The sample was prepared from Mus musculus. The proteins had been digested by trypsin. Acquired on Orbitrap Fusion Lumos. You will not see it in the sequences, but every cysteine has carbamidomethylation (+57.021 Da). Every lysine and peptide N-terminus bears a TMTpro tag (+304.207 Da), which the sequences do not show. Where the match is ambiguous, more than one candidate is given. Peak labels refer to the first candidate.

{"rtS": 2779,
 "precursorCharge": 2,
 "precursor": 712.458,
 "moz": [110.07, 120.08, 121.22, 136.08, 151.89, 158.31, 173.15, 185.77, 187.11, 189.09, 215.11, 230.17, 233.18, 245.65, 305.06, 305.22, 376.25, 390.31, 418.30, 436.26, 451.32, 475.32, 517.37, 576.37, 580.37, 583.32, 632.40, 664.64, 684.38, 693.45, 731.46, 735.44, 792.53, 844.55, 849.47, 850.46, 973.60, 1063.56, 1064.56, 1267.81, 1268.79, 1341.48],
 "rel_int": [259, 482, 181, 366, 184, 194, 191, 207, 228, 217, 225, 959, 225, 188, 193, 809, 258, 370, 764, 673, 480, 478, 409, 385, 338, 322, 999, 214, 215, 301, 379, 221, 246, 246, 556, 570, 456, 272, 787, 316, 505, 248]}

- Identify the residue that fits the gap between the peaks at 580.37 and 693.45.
  The distance between the peaks is 113.08, which fits the residue mass of leucine or isoleucine (L/I), 113.08.

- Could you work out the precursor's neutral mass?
  The expression (m/z − 1.00728) × 2 evaluates to 1422.901 Da.

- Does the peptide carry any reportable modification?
  No modification to report.

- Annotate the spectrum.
  451.32 = y1, 580.37 = y2, 693.45 = y3, 792.53 = y4, 418.30 = b1, 517.37 = b2, 632.40 = b3, 731.46 = b4, 844.55 = b5, 973.60 = b6, 390.31 = a1, 305.22 = whole tag

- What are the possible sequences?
  1. LVDVLEK (98%)